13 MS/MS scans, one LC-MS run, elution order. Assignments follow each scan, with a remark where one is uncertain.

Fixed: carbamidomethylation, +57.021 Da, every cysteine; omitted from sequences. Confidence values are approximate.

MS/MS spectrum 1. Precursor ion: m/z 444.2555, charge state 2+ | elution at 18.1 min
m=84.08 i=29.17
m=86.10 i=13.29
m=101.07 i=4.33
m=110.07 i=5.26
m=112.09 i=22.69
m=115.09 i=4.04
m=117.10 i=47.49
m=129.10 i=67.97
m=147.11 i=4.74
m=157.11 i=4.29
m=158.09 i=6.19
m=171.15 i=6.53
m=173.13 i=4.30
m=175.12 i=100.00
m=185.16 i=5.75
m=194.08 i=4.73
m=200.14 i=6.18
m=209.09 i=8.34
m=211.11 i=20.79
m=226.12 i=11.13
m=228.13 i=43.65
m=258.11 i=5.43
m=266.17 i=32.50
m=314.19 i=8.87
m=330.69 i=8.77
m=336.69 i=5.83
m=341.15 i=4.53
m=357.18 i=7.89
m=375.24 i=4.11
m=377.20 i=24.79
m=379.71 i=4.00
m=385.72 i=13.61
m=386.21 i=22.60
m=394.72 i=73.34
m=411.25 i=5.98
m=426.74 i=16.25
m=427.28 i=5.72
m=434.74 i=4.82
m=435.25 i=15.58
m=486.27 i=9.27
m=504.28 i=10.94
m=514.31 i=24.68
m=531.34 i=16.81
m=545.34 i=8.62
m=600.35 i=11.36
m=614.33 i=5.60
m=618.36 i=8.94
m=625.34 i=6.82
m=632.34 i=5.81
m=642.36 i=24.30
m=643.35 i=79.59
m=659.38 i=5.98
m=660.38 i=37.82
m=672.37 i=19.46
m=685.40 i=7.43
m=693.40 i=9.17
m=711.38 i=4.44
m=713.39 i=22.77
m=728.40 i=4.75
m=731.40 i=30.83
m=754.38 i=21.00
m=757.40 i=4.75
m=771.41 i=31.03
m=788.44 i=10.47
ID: VQESLRR [0.60]
Matched peaks: 175.12 y1, 531.34 y4, 266.17 y4(2+), 660.38 y5, 330.69 y5(2+), 788.44 y6, 394.72 y6(2+), 228.13 b2, 357.18 b3, 713.39 b6, 157.11 y1-H2O, 158.09 y1-NH3, 314.19 y2-NH3, 427.28 y3-NH3, 514.31 y4-NH3, 643.35 y5-NH3, 771.41 y6-NH3, 385.72 y6-H2O(2+), 386.21 y6-NH3(2+), 211.11 b2-NH3, 200.14 a2, 685.40 a6, 435.25 precursor-H2O(2+), 258.11 internal QE, 486.27 internal ESLR, 86.10 imm. L/I, 101.07 imm. Q, 112.09 imm. R-NH3

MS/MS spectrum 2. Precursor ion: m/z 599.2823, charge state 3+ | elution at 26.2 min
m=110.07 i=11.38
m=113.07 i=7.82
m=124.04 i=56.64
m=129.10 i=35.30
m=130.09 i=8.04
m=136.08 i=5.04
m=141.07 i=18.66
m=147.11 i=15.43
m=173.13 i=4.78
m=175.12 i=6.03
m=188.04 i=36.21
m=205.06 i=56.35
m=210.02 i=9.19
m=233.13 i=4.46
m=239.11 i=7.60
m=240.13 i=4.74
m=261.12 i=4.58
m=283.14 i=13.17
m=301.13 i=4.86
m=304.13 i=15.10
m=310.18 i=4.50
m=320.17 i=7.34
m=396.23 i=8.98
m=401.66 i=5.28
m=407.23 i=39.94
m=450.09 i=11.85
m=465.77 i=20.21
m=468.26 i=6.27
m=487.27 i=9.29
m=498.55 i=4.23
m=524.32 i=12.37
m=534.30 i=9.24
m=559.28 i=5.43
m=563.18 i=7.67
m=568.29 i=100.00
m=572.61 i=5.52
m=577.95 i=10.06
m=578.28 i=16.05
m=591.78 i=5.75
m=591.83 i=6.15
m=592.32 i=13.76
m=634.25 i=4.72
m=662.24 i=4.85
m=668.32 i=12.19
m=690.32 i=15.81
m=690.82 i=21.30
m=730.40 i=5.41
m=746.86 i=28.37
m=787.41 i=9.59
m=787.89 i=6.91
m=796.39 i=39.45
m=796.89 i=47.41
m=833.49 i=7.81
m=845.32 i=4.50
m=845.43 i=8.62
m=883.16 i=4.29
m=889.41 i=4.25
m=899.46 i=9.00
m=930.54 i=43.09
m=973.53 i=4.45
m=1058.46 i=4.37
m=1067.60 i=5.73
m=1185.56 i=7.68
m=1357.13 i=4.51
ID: not identified

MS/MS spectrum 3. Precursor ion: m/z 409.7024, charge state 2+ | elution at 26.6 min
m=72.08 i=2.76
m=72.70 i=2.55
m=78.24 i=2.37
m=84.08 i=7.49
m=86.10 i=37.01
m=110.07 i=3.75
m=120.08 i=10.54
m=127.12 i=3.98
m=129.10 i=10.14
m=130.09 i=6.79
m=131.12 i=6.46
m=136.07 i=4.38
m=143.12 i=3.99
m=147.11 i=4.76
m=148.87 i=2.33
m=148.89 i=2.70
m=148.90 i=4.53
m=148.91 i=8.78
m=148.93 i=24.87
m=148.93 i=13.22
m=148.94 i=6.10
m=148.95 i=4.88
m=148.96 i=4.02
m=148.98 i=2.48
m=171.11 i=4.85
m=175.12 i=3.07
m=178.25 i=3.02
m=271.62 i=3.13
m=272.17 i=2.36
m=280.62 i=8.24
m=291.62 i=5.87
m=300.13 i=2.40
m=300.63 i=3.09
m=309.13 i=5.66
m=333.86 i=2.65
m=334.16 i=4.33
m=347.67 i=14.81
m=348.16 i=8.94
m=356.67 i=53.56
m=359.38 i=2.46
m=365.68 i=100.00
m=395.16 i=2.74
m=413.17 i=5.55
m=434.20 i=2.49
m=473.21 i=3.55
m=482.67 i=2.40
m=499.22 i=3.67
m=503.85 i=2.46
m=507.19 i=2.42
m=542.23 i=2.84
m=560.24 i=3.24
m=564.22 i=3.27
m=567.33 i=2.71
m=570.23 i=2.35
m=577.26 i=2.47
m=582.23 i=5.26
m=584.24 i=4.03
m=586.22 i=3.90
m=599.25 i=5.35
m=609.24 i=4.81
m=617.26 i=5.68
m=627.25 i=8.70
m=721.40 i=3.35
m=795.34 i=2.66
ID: not identified

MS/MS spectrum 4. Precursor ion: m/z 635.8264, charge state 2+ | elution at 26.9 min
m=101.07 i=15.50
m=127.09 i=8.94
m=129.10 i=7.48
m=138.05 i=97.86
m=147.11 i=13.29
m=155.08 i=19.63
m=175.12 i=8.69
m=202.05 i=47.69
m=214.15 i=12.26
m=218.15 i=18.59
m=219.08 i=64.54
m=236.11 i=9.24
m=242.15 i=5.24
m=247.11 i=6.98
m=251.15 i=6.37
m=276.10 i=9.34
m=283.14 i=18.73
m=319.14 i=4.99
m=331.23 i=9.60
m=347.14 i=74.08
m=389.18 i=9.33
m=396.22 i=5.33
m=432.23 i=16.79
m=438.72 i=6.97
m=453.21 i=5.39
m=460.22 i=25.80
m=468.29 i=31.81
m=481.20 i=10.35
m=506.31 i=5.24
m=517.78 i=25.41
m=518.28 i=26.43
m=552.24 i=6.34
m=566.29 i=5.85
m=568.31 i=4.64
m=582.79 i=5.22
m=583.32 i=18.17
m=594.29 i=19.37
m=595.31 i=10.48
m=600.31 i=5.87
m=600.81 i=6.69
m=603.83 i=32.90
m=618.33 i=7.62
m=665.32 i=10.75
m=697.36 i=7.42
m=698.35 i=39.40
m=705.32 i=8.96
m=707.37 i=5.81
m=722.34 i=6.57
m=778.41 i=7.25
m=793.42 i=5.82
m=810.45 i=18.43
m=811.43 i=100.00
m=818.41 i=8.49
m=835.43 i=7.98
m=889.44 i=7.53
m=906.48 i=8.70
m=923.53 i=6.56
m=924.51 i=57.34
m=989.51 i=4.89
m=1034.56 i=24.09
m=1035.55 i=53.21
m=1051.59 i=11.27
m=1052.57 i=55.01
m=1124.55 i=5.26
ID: no reliable match
Some peaks fit a peptide that may have been co-isolated: AM[Oxidation]QIIDNHLAK (2+), giving 147.11 y1, 218.15 y2, 219.08 b2, 331.23 y3, 347.14 b3, 460.22 b4, 468.29 y4, 697.36 y6, 810.45 y7, 923.53 y8, 1051.59 y9

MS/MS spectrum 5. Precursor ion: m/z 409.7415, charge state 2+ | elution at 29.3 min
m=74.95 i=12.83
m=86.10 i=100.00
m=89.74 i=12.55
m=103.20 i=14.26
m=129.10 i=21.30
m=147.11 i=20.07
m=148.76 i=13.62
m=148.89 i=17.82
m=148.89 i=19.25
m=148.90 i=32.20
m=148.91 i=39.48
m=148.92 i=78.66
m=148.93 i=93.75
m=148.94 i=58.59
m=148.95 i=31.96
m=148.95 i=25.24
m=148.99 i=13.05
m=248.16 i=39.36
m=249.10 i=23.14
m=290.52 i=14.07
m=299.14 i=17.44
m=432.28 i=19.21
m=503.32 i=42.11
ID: no confident match

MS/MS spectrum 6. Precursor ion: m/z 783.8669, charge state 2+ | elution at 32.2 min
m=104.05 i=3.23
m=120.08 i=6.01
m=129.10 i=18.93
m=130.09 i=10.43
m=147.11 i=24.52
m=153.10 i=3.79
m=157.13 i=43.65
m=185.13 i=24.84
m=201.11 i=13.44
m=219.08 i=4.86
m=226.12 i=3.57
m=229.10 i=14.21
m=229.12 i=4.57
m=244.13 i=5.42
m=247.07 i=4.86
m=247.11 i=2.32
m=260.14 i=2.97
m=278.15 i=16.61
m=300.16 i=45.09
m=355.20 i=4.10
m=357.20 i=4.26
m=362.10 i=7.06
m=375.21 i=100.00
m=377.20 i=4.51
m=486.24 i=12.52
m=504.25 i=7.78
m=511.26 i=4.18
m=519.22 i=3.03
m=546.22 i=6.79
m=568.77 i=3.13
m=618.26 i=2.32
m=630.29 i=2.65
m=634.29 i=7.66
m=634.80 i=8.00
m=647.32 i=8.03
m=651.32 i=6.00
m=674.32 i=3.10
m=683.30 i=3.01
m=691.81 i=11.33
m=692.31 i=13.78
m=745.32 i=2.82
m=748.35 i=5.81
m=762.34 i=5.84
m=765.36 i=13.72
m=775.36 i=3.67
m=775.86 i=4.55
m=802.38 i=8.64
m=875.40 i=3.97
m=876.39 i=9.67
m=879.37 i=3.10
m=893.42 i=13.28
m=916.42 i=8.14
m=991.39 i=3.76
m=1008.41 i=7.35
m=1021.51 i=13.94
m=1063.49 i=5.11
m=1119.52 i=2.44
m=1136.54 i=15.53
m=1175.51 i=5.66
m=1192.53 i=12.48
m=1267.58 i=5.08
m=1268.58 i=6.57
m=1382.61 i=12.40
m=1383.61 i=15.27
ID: ALDMDKQNFEPMK [0.99]
Theoretical neutral mass: 1565.7218 Da
Error: -1.6 ppm
Share of listed intensity explained: 92%
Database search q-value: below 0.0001
Order not fixed by the main ion series: none
Matched peaks: 147.11 y1, 278.15 y2, 375.21 y3, 504.25 y4, 651.32 y5, 765.36 y6, 893.42 y7, 1021.51 y8, 511.26 y8(2+), 1136.54 y9, 568.77 y9(2+), 1267.58 y10, 634.29 y10(2+), 1382.61 y11, 691.81 y11(2+), 748.35 y12(2+), 185.13 b2, 300.16 b3, 546.22 b5, 674.32 b6, 802.38 b7, 916.42 b8, 1063.49 b9, 1192.53 b10, 129.10 y1-H2O, 130.09 y1-NH3, 260.14 y2-H2O, 357.20 y3-H2O, 486.24 y4-H2O, 875.40 y7-H2O, 876.39 y7-NH3, 1119.52 y9-NH3, 683.30 y11-NH3(2+), 1175.51 b10-NH3, 157.13 a2, 775.36 precursor-NH3(2+), 201.11 internal PM-CO, 219.08 internal DM-CO, 229.10 internal PM, 229.12 internal LD, 244.13 internal DK, 247.07 internal DM, 362.10 internal DMD, 519.22 internal QNFE, 104.05 imm. M, 120.08 imm. F, 634.80 y10(2+) iso1, 692.31 y11(2+) iso1, 775.86 precursor-NH3(2+) iso1, 1268.58 y10 iso1, 1383.61 y11 iso1

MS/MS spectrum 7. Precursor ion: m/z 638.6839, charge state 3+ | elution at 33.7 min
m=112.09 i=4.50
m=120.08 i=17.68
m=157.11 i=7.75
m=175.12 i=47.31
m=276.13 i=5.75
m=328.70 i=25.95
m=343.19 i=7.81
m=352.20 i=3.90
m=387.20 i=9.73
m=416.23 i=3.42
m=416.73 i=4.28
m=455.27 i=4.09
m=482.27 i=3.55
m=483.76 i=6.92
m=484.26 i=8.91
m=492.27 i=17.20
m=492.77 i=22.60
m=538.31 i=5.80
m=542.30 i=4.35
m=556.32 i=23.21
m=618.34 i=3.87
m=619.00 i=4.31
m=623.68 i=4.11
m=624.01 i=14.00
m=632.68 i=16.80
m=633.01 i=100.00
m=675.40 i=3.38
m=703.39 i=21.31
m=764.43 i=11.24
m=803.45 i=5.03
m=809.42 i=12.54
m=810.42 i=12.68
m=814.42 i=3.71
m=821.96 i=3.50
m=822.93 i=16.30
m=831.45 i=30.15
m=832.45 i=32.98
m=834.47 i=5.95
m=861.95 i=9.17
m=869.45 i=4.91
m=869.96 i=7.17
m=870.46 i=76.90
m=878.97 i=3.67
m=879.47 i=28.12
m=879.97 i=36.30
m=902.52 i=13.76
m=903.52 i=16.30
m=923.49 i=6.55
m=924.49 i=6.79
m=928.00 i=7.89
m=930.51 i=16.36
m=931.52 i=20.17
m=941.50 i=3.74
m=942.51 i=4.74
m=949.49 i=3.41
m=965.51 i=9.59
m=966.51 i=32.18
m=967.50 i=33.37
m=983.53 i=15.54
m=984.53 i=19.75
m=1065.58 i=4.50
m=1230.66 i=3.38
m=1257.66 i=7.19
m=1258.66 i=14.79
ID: not identified
Some peaks fit a peptide that may have been co-isolated: RIGGATFQVPTEIRPDR (3+), giving 175.12 y1, 387.20 y3, 455.27 b5, 556.32 b6, 703.39 b7, 831.45 b8, 930.51 b9, 983.53 y8, 1257.66 b12

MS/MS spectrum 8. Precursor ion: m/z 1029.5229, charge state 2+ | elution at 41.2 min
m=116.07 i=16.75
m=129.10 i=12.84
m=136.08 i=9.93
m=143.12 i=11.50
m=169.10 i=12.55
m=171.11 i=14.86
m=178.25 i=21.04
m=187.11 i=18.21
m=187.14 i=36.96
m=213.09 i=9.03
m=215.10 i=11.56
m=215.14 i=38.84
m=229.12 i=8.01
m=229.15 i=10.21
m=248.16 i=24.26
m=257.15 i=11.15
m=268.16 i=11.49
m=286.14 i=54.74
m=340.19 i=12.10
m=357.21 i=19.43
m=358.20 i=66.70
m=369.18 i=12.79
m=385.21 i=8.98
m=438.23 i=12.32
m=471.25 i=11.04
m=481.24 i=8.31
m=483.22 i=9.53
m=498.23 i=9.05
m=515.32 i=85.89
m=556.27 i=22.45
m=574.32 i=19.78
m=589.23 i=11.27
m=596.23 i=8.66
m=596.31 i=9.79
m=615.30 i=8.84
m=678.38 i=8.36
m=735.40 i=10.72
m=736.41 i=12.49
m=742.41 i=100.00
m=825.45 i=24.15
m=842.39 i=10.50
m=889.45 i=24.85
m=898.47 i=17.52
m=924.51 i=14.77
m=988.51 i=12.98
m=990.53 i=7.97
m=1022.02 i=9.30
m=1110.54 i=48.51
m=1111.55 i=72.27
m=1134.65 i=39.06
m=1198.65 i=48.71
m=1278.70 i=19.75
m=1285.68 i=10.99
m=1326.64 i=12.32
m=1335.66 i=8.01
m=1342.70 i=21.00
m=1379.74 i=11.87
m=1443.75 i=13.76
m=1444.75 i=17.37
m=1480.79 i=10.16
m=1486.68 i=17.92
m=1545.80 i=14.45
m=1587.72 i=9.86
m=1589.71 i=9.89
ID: GLDVETTGSPIVM[Oxidation]PAGEQIK [0.99]
Theoretical neutral mass: 2057.0351 Da
Error: -1.9 ppm
Share of listed intensity explained: 41%
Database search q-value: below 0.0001
Organism: Prevotella intermedia
Order not fixed by the main ion series: G1-L2, E5-T6, P10-I11, P14-A15, G16-K20
Matched peaks: 574.32 y5, 742.41 y7, 889.45 y8, 988.51 y9, 1198.65 y11, 1285.68 y12, 1342.70 y13, 1443.75 y14, 171.11 b2, 286.14 b3, 385.21 b4, 615.30 b6, 129.10 y1-H2O, 825.45 y8-CH4SO, 924.51 y9-CH4SO, 1134.65 y11-CH4SO, 1278.70 y13-CH4SO, 1379.74 y14-CH4SO, 1480.79 y15-CH4SO, 842.39 b9-H2O, 143.12 a2, 357.21 a4, 483.22 internal PAGEQ, 1444.75 y14 iso1

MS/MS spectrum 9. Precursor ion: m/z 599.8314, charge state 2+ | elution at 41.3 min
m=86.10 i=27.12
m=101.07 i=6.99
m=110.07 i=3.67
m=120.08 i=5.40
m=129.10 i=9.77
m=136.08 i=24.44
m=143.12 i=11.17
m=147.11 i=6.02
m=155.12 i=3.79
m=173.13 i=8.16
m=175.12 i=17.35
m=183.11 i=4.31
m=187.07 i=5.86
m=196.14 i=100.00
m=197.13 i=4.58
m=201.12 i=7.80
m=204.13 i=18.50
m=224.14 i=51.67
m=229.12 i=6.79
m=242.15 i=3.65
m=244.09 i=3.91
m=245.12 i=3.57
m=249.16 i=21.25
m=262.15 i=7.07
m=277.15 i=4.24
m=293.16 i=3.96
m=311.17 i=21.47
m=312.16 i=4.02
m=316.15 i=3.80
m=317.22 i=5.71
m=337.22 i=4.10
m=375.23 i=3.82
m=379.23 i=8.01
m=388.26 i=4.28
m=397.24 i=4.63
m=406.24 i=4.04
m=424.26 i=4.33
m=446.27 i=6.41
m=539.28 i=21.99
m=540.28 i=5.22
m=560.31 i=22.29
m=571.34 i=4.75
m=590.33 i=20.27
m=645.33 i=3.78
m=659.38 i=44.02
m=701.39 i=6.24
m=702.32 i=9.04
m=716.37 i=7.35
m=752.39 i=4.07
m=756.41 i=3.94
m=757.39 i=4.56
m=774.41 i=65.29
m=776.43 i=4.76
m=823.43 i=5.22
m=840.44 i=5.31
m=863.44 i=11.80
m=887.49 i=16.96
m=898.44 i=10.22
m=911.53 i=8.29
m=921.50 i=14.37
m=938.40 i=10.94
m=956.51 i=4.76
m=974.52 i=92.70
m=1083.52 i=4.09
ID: none found

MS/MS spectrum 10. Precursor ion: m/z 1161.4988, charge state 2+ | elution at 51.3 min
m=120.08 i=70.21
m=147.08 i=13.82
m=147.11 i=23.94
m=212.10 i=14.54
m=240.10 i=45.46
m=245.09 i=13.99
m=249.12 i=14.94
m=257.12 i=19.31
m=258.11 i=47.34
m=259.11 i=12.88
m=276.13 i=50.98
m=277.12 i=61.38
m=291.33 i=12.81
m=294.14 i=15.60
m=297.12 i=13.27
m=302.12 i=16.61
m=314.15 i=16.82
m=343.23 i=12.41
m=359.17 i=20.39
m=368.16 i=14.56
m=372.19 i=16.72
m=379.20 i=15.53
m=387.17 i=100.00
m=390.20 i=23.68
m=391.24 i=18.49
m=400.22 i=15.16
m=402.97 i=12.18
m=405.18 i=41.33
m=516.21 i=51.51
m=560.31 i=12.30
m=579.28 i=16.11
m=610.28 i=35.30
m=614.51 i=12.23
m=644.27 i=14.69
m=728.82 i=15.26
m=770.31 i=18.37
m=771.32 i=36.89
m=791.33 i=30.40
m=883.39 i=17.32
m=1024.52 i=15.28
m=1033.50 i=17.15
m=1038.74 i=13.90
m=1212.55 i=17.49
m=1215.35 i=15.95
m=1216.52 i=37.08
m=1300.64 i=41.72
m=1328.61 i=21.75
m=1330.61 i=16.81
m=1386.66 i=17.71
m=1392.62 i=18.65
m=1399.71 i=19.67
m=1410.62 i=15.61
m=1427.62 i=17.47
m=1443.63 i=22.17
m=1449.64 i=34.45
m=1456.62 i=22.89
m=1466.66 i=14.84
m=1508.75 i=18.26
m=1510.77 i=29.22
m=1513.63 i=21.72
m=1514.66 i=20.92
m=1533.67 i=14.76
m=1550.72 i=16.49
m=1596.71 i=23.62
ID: EQFEQFGPM[Oxidation]MGLSNMGDM[Oxidation]IK [0.40]; or EQFEQFGPM[Oxidation]MGLSNM[Oxidation]GDMIK [0.30]; or EQFEQFGPM[Oxidation]M[Oxidation]GLSNMGDMIK [0.10]
Matched peaks, assuming the first: 147.11 y1, 579.28 y5, 1212.55 y11, 1456.62 y13, 728.82 y13(2+), 1513.63 y14, 258.11 b2, 405.18 b3, 343.23 y3-CH4SO, 390.20 y3-NH3, 1392.62 y13-CH4SO, 1449.64 y14-CH4SO, 1596.71 y15-CH4SO, 240.10 b2-H2O, 387.17 b3-H2O, 516.21 b4-H2O, 644.27 b5-H2O, 791.33 b6-H2O, 302.12 internal GPM[Oxidation], 372.19 internal GLSN, 120.08 imm. F

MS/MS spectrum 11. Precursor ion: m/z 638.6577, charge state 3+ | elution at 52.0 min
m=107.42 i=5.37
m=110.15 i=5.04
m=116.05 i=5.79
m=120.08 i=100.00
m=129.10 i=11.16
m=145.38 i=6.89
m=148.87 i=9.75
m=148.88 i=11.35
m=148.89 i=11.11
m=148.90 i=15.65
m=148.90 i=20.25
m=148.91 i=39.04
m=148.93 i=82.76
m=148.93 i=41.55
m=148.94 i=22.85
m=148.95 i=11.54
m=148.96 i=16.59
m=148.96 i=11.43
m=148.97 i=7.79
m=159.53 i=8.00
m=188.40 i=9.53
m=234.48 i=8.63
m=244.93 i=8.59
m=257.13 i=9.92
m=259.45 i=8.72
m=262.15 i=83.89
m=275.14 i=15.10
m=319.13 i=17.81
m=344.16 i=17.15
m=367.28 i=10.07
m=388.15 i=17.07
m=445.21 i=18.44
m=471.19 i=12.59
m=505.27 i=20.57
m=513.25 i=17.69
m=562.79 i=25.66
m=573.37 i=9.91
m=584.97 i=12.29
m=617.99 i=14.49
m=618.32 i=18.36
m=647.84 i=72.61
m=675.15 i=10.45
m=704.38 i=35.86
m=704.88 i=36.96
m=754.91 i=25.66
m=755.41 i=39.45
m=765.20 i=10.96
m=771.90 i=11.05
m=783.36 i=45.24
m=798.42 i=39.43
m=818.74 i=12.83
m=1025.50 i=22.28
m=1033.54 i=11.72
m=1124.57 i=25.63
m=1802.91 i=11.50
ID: no peptide assigned

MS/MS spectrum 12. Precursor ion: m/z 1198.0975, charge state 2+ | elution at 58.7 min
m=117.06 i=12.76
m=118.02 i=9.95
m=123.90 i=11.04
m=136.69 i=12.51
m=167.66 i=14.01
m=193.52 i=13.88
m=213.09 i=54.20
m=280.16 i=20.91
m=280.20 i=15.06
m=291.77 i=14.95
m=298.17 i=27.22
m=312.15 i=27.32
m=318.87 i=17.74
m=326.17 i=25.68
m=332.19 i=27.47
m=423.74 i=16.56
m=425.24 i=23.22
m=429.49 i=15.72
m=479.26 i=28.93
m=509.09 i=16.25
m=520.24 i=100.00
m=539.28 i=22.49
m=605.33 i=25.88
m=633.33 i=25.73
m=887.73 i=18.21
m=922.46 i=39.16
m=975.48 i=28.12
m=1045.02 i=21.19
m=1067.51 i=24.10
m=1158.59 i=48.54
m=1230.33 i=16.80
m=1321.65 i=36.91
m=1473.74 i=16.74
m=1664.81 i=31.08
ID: [Gln->pyro-Glu]-QPVPDIVNEVYHVNDLTFGQK [0.90]
Theoretical neutral mass: 2394.1856 Da
Error: -2.1 ppm
Share of listed intensity explained: 64%
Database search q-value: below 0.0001
Order not fixed by the main ion series: Q1-D5, V7-E9, H12-V13, N14-T17, G19-K21
Matched peaks: 332.19 y3, 479.26 y4, 922.46 y8, 1158.59 y10, 1321.65 y11, 520.24 b5, 633.33 b6, 975.48 b9, 1473.74 b13, 280.16 a3, 605.33 a6, 213.09 internal PD, 312.15 internal VPD, 326.17 internal PDI, 425.24 internal VPDI, 539.28 internal PDIVN

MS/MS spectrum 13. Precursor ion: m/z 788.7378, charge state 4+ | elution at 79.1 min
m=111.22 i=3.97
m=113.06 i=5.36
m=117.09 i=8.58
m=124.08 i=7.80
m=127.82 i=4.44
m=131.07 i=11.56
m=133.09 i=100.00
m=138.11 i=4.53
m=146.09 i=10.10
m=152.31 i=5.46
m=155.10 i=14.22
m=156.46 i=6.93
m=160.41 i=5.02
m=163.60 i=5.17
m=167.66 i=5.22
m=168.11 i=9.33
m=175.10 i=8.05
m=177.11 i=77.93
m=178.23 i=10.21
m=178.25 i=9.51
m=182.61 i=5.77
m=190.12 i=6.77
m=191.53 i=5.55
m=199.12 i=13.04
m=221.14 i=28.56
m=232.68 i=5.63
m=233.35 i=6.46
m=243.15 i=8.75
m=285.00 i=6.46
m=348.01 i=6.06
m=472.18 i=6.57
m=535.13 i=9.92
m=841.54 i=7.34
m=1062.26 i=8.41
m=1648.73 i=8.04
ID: no peptide assigned

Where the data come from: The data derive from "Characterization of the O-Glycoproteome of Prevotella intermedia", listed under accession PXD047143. The origin of the sample is Prevotella intermedia ATCC 25611 = DSM 20706. Digested with trypsin. Mass spectrometer: Orbitrap Fusion Lumos.